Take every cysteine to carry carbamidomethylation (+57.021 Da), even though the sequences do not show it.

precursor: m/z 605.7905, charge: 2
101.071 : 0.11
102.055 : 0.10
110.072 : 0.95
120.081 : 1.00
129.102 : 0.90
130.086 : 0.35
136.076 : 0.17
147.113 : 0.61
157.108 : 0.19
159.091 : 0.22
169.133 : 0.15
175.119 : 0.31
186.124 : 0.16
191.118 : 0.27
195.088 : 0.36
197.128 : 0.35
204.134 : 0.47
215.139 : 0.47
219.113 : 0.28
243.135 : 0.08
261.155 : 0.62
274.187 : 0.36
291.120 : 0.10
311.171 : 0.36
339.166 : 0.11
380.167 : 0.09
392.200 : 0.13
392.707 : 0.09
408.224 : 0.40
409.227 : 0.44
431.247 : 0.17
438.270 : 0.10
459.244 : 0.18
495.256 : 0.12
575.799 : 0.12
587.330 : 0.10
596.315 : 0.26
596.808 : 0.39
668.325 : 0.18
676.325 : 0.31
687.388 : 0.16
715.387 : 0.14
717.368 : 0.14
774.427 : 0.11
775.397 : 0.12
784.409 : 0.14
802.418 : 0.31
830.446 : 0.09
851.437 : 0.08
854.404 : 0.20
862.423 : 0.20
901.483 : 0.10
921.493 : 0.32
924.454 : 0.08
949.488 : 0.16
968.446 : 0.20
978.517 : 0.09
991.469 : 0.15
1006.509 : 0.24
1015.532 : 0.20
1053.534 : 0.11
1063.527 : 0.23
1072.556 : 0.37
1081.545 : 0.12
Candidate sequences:
  ELNWDDYKK (prob. 99%)
Intensity explained: 24%
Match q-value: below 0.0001
Precursor neutral mass: 1209.566 Da
Peaks accounted for:
129.102 → y1-H2O
147.113 → y1
215.139 → a2
130.086 → y1-NH3
1063.527 → y8-H2O
159.091 → Imm-W
854.404 → y6
968.446 → y7
668.325 → y5
136.076 → Imm-Y
339.166 → b3-H2O
102.055 → a1
438.270 → y3
243.135 → b2
Looks chimeric with: RPVGASFSFGGK (2+, m/z 605.33): y2 204.134, y3 261.155, y4 408.224, y5 495.256, b7 715.387, b8 802.418, b9 949.488, b10 1006.509, y11 1053.534

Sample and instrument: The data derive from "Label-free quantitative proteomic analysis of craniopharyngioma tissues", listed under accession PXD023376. Origin (species): Homo sapiens. Conditions of this sample: material: tumor tissue; clinical group: papillary craniopharyngioma. The proteins were cleaved with trypsin. Mass spectrometer: Q Exactive Plus. Fragmentation method: HCD.